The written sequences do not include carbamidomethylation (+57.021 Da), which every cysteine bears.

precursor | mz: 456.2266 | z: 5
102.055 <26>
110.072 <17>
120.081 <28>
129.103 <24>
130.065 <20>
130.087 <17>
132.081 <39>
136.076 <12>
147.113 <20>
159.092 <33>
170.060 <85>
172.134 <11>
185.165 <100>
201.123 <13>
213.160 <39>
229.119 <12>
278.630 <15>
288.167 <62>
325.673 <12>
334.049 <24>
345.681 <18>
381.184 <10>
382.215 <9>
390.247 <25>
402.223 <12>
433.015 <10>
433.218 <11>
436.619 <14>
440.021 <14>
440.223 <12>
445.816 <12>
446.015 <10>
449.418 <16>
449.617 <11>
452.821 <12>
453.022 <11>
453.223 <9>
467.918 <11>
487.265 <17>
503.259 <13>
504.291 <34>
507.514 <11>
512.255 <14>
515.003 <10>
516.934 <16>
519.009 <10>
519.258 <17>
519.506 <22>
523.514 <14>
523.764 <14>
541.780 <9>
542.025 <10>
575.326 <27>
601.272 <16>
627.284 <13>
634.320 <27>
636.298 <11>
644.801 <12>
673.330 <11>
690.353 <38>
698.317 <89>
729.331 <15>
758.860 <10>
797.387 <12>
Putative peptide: WREEQM(+15.99)ERLEALDANSRK
Probability correct: 0.99
PTMs: oxidation on M6 | Elemental formula: C94H153N31O33S | Precursor error: -0.1 ppm | Explained intensity: 34% | Protein match: Clathrin light chain A (CLTA, P09496)
Matched peaks: 102.06 is imm E | 129.10 is y1-18 | 130.09 is y1-17 | 147.11 is y1 | 159.09 is imm W | 288.17 is y5^2 | 345.68 is y6^2 | 390.25 is y3 | 402.22 is y7^2 | 452.82 is precursor-17^5 | 453.02 is precursor-17^5 M+1 | 453.22 is precursor-17^5 M+2 | 467.92 is y12^3 | 487.27 is y4-17 | 504.29 is y4 | 516.93 is y13^3 | 575.33 is y5 | 601.27 is b4 | 673.33 is y6-17 | 690.35 is y6 | 729.33 is b5

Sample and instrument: Source organism: Homo sapiens. Cleavage enzyme: trypsin. Precursors were fragmented using HCD.